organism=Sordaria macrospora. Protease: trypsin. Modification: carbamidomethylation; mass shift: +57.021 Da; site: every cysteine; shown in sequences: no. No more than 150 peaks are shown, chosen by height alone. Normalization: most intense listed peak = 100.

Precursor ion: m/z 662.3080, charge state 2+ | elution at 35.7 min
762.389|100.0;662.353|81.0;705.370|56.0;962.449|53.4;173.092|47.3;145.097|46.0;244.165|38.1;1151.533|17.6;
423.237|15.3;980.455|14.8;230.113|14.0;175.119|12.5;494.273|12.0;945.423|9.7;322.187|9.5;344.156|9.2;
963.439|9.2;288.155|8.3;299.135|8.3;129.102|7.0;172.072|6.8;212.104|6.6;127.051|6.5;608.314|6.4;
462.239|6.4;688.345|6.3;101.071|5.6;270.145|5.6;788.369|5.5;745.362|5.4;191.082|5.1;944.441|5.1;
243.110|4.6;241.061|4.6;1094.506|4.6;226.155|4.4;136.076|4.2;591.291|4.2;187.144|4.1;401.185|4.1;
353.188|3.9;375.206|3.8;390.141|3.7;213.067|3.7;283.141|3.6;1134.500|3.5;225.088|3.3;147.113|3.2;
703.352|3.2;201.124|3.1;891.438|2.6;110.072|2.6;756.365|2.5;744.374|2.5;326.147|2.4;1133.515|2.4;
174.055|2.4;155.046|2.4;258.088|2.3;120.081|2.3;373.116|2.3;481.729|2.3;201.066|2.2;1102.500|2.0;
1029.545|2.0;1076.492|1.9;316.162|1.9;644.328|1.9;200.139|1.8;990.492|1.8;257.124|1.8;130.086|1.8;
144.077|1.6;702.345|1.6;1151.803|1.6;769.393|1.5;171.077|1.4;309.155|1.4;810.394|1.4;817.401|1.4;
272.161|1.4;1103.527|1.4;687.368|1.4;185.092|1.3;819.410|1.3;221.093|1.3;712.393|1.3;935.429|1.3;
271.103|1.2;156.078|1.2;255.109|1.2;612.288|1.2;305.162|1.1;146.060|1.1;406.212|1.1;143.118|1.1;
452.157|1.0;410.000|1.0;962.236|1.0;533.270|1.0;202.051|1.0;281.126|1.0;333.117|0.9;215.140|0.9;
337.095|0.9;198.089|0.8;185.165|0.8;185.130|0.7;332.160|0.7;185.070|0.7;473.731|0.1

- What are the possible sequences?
  TAGNW(diox)GPNATFR (strong)

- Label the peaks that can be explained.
  120.081 is Imm-F, 144.077 is GN-CO internal, 145.097 is a2, 172.072 is GN internal, 173.092 is b2, 175.119 is y1, 212.104 is b3-H2O, 230.113 is b3, 243.110 is AGN internal, 283.141 is PNA internal, 305.162 is y2-NH3, 316.162 is a4, 322.187 is y2, 326.147 is b4-H2O, 333.117 is NW(diox) internal, 344.156 is b4, 353.188 is y6++, 390.141 is GNW(diox) internal, 406.212 is y3-NH3, 423.237 is y3, 481.729 is y8-H2O++, 494.273 is y4, 591.291 is y5-NH3, 608.314 is y5, 687.368 is y6-H2O, 688.345 is y6-NH3, 705.370 is y6, 744.374 is y7-H2O, 745.362 is y7-NH3, 762.389 is y7, 962.449 is y8-H2O, 963.439 is y8-NH3, 980.455 is y8, 1076.492 is y9-H2O, 1094.506 is y9, 1133.515 is y10-H2O, 1134.500 is y10-NH3, 1151.533 is y10